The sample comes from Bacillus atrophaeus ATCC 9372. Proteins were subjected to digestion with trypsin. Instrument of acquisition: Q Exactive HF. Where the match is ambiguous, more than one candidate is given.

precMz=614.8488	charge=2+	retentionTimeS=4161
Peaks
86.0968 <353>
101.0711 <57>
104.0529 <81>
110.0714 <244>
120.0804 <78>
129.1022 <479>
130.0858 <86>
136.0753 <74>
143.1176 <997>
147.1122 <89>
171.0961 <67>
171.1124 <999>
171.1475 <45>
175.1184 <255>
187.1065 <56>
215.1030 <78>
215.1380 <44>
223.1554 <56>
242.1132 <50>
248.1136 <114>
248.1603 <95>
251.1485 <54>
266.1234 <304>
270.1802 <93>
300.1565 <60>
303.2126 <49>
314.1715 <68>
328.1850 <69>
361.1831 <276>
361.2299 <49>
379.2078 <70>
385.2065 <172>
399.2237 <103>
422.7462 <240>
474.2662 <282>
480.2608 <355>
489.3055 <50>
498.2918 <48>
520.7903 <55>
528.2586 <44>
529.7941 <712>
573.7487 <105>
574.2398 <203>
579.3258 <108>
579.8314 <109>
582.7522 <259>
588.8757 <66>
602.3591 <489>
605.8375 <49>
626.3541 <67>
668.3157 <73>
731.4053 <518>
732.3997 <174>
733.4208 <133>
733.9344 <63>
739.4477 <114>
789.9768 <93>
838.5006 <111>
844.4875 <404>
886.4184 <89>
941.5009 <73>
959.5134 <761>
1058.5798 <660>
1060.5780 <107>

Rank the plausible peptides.
1. AVVDLEKLGER, probability 99%

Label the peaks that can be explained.
y1 (175.12) | y3 (361.18) | y4 (474.27) | y5 (602.36) | y6 (731.41) | y7 (844.49) | y7(2+) (422.75) | y8 (959.51) | y8(2+) (480.26) | y9 (1058.58) | y9(2+) (529.79) | y10(2+) (579.33) | b2 (171.11) | b3 (270.18) | b4 (385.21) | b5 (498.29) | y8-H2O (941.50) | y9-H2O(2+) (520.79) | a2 (143.12) | precursor-H2O(2+) (605.84) | VD-CO internal (187.11) | VD internal (215.10) | LGE internal (300.16) | VVD internal (314.17) | VDL internal (328.19) | immonium L/I (86.10) | y10(2+) iso1 (579.83)
Probable second peptide in the scan: GAHIGTMPLKVIHQLTK, 3+, precursor 615.36. Ions: y1 (147.11) | y2 (248.16) | b3 (266.12) | b4 (379.21) | y4 (489.31) | b7 (668.32) | y6 (739.45)